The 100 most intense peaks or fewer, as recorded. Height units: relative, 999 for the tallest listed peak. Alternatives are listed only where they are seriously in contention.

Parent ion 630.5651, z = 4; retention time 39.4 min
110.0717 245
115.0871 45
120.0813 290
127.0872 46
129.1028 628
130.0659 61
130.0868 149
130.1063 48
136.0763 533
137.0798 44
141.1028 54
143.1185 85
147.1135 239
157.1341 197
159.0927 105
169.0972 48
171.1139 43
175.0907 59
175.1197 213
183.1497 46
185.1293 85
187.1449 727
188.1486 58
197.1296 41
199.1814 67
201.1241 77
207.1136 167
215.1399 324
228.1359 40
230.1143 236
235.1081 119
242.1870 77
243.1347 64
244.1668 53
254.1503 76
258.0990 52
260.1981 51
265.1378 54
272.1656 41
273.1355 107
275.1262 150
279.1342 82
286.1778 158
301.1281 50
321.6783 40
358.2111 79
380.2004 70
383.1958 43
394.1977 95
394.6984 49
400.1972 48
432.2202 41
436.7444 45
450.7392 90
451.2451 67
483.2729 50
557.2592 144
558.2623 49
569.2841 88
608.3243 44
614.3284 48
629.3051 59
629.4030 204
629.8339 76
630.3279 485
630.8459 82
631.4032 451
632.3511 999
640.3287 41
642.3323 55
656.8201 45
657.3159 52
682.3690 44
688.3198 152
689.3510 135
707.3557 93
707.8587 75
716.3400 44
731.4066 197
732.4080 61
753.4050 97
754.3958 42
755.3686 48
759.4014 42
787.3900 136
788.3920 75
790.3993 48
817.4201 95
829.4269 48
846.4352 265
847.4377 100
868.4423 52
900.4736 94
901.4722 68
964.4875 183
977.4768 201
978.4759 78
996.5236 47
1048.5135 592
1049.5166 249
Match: HHPGQIEAAAIM[Oxidation]EHILDGSSYVK
Reliability: 90%
PTMs: oxidation on M12; Elemental formula: C110H171N31O35S; Share of listed intensity explained: 19%; Residues whose order the peaks leave open: P3-Q5, I6-E7, A8-I15, G18-V22
Identified fragments: y1-H2O (129.1028), imm(Y) (136.0763), imm(H) (110.0717), y1 (147.1135), b2 (275.1262), y1-NH3 (130.0868), b5 (557.2592), b5 2+ (279.1342), y8 (868.4423), b5 M+1 (558.2623), y7 (755.3686), y1-H2O M+1 (130.1063), b7 2+ (400.1972), imm(Y) M+1 (137.0798), y6 (640.3287)

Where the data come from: Peptides were generated by digestion with trypsin. Tandem mass spectra were obtained by HCD.